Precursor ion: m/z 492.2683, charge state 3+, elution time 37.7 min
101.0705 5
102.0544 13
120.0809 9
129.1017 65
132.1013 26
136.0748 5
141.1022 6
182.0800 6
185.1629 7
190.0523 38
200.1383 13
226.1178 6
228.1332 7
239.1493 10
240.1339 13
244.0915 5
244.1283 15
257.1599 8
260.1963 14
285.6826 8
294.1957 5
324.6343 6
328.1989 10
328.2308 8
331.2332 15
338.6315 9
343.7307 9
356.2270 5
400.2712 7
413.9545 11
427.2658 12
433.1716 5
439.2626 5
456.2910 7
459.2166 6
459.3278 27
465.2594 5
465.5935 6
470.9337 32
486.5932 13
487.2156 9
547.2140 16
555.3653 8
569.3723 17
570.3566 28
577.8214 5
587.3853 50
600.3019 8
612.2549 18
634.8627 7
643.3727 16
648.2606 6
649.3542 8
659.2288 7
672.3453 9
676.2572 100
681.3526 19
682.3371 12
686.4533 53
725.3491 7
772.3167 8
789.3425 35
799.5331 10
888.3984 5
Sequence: (ac)-M(ox)DKNELVQKAKL
ID confidence: very strong, 99%
Modifications: acetylation on the N-terminus and oxidation on M1
Mass error: -2.1 ppm
Observed mass: 1473.783 Da
Order not shown by the fragments: D2-K3
Fragment assignments:
b5 676.2572
y6 686.4533
y5 587.3853
b1 190.0523
b6 789.3425
precursor-CH4SO^3 470.9337
y5-NH3 570.3566
y4 459.3278
y1 132.1013
b5-CH4SO 612.2549
y11^2 643.3727
b4 547.2140
y3 331.2332
internal-DK 244.1283
y2 260.1963
precursor-NH3^3 486.5932
internal-KA 200.1383
immonium E 102.0544
internal-VQKA 427.2658
internal-QKA 328.1989
y7 799.5331
b5^2 338.6315
internal-DKNE 487.2156
y6^2 343.7307
b11^2 672.3453
internal-QK 257.1599
internal-KAK 328.2308
y5-NH3^2 285.6826
b6-NH3 772.3167
b5-NH3 659.2288
internal-VQ 228.1332
y11-NH3^2 634.8627
y7^2 400.2712
internal-QKAK 456.2910
a5 648.2606
y5^2 294.1957
b3 433.1716
b7 888.3984
internal-NE 244.0915
internal-VQK 356.2270
immonium Q 101.0705

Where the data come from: The material is from Homo sapiens. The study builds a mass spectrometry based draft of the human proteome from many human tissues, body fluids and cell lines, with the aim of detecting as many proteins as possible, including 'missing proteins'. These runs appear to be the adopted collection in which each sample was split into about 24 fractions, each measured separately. Fragmented by HCD.